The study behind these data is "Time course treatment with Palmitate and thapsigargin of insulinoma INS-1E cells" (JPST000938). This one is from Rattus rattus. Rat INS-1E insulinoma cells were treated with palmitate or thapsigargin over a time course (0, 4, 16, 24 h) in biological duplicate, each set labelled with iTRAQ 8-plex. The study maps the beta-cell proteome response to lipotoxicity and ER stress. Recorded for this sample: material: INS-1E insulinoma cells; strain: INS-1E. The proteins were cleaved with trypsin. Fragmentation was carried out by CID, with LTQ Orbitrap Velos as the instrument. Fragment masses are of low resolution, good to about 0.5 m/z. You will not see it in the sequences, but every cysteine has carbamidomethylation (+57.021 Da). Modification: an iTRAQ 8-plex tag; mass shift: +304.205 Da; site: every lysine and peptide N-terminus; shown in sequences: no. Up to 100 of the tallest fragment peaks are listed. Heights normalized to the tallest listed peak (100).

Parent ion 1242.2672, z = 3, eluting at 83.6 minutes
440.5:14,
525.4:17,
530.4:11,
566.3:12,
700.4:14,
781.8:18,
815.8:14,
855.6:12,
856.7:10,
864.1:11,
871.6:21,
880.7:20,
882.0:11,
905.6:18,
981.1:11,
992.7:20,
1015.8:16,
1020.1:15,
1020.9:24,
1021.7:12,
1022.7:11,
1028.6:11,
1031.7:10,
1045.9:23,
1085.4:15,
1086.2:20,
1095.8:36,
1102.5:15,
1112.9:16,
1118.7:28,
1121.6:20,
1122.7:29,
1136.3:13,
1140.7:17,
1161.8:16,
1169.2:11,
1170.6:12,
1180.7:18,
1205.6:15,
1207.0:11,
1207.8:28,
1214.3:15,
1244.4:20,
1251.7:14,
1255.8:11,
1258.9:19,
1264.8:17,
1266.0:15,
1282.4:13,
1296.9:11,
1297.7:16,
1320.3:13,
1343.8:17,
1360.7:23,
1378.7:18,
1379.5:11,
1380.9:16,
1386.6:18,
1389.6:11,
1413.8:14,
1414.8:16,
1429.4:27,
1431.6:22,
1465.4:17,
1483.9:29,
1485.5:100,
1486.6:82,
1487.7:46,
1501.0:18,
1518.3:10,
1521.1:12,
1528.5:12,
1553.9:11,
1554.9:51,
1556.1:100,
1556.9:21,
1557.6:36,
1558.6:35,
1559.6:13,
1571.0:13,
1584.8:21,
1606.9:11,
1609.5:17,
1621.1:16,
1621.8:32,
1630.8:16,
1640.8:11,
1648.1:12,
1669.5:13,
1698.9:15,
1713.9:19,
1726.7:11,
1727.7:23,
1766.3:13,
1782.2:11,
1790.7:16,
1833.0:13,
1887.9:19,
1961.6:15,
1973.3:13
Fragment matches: 905.6 -> y(7), 1485.5 -> y(12), 1833.0 -> y(15), 981.1 -> y(16) 2+, 1086.2 -> y(18) 2+, 1121.6 -> y(19) 2+, 880.7 -> b(5), 1297.7 -> b(10), 1483.9 -> b(12), 1554.9 -> b(13), 1085.4 -> b(18) 2+, 1258.9 -> b(21) 2+, 1556.1 -> b(27) 2+, 1028.6 -> b(17) 2+ or y(17)-H2O 2+, 1486.6 -> y(12) isotope
Top hit: YTIVVSATASDAAPLQYLAP(+15.99)YSGCSM(+15.99)GEYFR
Est. probability: 35%
Precursor neutral mass: 3723.780 Da